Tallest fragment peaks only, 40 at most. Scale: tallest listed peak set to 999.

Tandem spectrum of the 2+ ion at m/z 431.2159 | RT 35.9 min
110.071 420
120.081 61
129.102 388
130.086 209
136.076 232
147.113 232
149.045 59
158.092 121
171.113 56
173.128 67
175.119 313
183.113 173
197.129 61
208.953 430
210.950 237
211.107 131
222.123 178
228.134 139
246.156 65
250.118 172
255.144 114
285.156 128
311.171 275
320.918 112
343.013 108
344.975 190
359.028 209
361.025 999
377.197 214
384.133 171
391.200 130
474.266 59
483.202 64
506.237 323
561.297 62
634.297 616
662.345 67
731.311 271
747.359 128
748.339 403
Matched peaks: y1-NH3 158.092 | y1 175.119 | b2-NH3 211.107 | b2 228.134 | y2 246.156 | b3 285.156 | y3 377.197 | y4 506.237 | y6 634.297 | y7-NH3 731.311 | y7 748.339
Best hit: LNGAEMAR
Confidence: 99%
Other possibilities: none found
Chemical formula: C34H60N12O12S | Monoisotopic mass: 860.4174 Da | Matched intensity: 32% | Bond coverage: 7 of 7 | Source protein: Small ribosomal subunit protein uS3 (rpsC, B9L6M7) | Measured neutral mass: 860.417 Da

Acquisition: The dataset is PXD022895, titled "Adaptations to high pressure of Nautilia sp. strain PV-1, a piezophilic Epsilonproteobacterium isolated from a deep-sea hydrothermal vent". Biological source: Nautilia sp. PV-1. Experimental condition: strain: PV-1; material: cells; genome: NZ_CP026530. Proteins were subjected to digestion with trypsin. Instrument for these spectra: Q Exactive HF.